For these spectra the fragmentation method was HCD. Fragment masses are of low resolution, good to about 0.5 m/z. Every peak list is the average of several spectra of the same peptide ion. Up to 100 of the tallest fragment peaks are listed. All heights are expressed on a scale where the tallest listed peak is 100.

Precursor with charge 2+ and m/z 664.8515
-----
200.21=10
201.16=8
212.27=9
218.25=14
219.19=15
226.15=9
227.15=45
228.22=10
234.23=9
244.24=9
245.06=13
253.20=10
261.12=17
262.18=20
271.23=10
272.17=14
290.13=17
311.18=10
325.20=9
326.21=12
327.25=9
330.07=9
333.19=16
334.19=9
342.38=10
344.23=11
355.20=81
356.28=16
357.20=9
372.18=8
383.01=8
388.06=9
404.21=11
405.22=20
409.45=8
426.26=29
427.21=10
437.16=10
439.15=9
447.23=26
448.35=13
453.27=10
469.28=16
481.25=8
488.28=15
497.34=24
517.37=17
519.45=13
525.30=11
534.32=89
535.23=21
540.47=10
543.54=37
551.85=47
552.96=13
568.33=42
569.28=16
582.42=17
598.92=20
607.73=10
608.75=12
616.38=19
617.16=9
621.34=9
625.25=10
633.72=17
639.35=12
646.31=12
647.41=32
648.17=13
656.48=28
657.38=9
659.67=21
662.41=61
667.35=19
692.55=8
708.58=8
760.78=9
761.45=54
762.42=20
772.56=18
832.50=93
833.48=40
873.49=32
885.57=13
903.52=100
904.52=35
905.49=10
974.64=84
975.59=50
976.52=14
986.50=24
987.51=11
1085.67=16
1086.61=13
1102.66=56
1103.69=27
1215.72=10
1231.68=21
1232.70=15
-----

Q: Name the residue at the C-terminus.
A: R, that is, arginine.

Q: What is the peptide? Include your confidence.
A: PEQAAAVKPFDR
Confidence: high, 99%
Lower-ranked matches: none in contention

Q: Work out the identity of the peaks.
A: [(290.13, "y(2)"), (437.16, "y(3)"), (534.32, "y(4)"), (662.41, "y(5)"), (761.45, "y(6)"), (832.50, "y(7)"), (903.52, "y(8)"), (974.64, "y(9)"), (1102.66, "y(10)"), (551.85, "y(10)++"), (1231.68, "y(11)"), (616.38, "y(11)++"), (227.15, "b(2)"), (355.20, "b(3)"), (426.26, "b(4)"), (497.34, "b(5)"), (568.33, "b(6)"), (667.35, "b(7)"), (272.17, "y(2)-H2O"), (372.18, "y(6)-H2O++"), (885.57, "y(8)-H2O"), (1085.67, "y(10)-NH3"), (469.28, "a(5)"), (356.28, "b(3) isotope"), (427.21, "b(4) isotope"), (535.23, "y(4) isotope"), (569.28, "b(6) isotope"), (762.42, "y(6) isotope"), (833.48, "y(7) isotope"), (904.52, "y(8) isotope"), (975.59, "y(9) isotope"), (1086.61, "y(10)-NH3 isotope"), (1103.69, "y(10) isotope"), (1232.70, "y(11) isotope")]

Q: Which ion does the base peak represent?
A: The ion y(8) accounts for m/z 903.52: the last 8 residues (AAVKPFDR), charge 1+.

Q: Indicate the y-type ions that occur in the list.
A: y2, y3, y4, y5, y6, y7, y8, y9, y10 and y11.